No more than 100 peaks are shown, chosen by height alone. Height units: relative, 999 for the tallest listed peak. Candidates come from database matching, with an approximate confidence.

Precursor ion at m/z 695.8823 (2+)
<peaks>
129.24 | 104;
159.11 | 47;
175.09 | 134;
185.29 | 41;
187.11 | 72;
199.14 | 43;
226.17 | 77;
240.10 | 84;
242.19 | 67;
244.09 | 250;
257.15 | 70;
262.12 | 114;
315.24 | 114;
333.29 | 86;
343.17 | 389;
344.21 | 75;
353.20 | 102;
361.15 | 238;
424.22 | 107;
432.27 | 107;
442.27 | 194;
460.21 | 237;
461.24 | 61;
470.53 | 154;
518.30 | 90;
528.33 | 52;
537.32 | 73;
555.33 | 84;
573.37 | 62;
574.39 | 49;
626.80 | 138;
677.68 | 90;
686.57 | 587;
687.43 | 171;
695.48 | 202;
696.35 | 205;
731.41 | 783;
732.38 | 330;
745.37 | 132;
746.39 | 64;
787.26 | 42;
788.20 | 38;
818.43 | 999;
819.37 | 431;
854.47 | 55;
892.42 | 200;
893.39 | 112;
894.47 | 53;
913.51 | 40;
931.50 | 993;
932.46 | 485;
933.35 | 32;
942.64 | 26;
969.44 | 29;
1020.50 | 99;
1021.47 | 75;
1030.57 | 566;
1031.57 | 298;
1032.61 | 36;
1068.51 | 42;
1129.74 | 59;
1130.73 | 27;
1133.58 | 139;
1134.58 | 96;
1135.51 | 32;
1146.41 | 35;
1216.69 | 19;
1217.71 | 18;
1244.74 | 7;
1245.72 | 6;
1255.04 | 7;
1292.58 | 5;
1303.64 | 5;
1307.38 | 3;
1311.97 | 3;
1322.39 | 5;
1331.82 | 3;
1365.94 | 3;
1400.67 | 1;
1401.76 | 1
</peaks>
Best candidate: SSSVVLSPSTSLAR, near certain, 99%
PTMs: none; Molecular formula: C58H103N17O22; Monoisotopic mass: 1389.7464 Da; Precursor error: +2.7 ppm; Explained intensity: 67%; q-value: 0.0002; Taxon: Mus musculus; Measured neutral mass: 1389.750 Da
Explained peaks: 175.09 b2 or y1, 244.09 b3-H2O, 262.12 b3, 333.29 a4, 343.17 b4-H2O, 361.15 b4, 432.27 a5, 442.27 b5-H2O, 460.21 b5, 461.24 b5 isotope, 555.33 b6-H2O, 573.37 b6, 686.57 prec-H2O++, 731.41 y7, 732.38 y7 isotope, 818.43 y8, 819.37 y8 isotope, 913.51 y9-H2O, 931.50 y9, 932.46 y9 isotope, 1030.57 y10, 1031.57 y10 isotope, 1129.74 y11, 1130.73 y11 isotope

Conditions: Sample: Mus musculus. Sample conditions: strain: Swiss; material: brain synaptic membrane fraction; time: postnatal day 15. The sample was digested using trypsin. Spectra from Orbitrap Fusion, fragmentation method HCD. The fragment scans are low resolution (about ±0.5 m/z).